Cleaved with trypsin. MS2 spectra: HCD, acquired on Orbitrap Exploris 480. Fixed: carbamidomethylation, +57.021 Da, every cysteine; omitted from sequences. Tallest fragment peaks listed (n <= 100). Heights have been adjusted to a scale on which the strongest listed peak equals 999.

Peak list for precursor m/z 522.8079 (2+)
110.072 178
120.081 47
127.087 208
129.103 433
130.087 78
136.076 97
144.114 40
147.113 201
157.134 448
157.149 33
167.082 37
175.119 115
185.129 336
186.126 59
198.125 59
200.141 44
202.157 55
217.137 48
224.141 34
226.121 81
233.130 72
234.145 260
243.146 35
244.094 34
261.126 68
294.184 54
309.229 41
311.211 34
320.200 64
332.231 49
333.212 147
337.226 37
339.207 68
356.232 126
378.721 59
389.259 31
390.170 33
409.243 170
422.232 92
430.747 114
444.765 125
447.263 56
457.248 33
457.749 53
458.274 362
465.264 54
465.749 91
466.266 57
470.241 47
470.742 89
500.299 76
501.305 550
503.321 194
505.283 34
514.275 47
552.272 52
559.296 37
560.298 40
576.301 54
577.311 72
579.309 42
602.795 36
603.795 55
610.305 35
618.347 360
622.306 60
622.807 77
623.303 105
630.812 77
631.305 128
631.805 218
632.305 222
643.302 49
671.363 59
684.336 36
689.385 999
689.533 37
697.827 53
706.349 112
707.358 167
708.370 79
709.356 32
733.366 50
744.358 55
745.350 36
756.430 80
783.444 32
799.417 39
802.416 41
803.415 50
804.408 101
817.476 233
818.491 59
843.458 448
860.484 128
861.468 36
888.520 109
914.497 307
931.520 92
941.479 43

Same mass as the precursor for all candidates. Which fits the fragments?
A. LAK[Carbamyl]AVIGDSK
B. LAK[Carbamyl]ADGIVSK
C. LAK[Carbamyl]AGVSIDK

Result: B, LAK[Carbamyl]ADGIVSK. b and y ions that find a matching peak: 10 for A, 12 for B and 9 for C.

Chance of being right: 90%
Fragment annotation:
129.103	y1-H2O
130.087	y1-NH3
147.113	y1
157.134	a2
185.129	b2
234.145	y2
243.146	int(AK[Carbamyl])
244.094	int(ADG)
333.212	y3
339.207	b3-NH3
356.232	b3
422.232	y8-NH3²⁺
430.747	y8²⁺
457.749	y9-NH3²⁺
466.266	y9²⁺
503.321	y5
618.347	y6
689.385	y7
843.458	y8-NH3
860.484	y8
914.497	y9-NH3
931.520	y9